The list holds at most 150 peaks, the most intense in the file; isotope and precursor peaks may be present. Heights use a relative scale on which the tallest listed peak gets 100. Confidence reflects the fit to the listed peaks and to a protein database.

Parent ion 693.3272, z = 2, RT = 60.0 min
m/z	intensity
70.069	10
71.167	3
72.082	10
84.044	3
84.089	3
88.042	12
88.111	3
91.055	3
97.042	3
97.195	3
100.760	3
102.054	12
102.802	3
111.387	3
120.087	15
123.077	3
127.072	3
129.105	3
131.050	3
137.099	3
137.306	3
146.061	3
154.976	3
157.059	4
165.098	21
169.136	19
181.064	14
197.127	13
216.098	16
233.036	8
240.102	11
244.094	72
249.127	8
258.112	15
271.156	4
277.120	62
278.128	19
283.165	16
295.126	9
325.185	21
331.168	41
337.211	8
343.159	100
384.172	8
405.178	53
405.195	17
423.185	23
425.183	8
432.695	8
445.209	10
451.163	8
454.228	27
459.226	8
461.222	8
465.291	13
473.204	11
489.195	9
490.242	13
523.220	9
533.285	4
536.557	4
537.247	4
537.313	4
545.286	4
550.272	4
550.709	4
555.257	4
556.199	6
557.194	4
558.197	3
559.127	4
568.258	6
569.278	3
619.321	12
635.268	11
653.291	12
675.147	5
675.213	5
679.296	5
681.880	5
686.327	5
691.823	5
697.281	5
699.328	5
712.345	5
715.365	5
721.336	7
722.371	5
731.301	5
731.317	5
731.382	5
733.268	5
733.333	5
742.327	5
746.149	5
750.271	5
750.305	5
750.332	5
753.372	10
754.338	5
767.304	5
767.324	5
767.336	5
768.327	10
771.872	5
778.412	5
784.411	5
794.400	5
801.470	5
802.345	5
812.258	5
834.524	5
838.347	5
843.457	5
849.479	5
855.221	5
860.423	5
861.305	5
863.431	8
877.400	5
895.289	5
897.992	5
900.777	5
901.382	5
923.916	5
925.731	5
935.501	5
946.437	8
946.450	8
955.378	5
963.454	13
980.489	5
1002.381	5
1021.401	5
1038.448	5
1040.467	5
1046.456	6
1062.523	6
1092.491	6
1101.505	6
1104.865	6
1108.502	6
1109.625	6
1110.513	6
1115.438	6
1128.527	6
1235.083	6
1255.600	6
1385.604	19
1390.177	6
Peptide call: NEVFYNPVQEF (99%)
PTMs: none
Theoretical neutral mass: 1384.6299 Da
Bond coverage: 6 of 10
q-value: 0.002
Protein: tRNA (guanine(26)-N(2))-dimethyltransferase (TRMT1, Q9NXH9)
Order not fixed by the main ion series: N1-E2, F4-Y5, P7-V8, E10-F11
Peak labels: 72.08 is V immonium, 84.04 is E-H2O immonium, 102.05 is E immonium, 216.10 is a2, 244.09 is b2, 277.12 is y2-H2O, 295.13 is y2, 325.19 is internal PVQ, 343.16 is b3, 405.18 is y3-H2O, 423.19 is y3, 425.18 is internal FYN, 454.23 is internal PVQE, 473.20 is b4-NH3, 635.27 is b5-H2O, 653.29 is b5, 750.31 is b6-NH3, 767.34 is b6, 946.44 is b8-NH3, 963.45 is b8

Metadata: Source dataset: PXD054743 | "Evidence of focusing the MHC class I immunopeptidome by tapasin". The sample derives from Homo sapiens. Recorded for this sample: strain: LCL 721.220; material: B-lymphoblast cell line; genotype: HLA-B*44:05 with tapasin; extract: MHC class I immunoaffinity purified peptides, acid eluted; fraction: 6. Digestion protocol: none (no protease). The instrument was TripleTOF 5600.